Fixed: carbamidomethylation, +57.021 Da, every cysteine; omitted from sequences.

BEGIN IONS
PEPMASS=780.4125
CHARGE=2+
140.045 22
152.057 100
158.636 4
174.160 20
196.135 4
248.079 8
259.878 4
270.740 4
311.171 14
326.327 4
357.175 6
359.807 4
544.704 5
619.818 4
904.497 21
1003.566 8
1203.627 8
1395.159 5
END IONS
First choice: EGGIEAVN(+0.98)SILDTIK
Confidence: 50%
Peak assignments:
mz,ion
904.497,y8
1003.566,y9
1203.627,y11
357.175,b4

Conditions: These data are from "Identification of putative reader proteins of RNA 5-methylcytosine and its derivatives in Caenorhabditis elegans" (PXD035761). The specimen is from Caenorhabditis elegans. The sample: material: whole worm lysate, RNA bait pulldown; time: gravid adult; medium: NGM plates with E. coli HB101. Proteins were digested with trypsin. Spectra were acquired on Q Exactive. Fragment peaks have been charge-reduced to 1+ wherever their charge could be determined.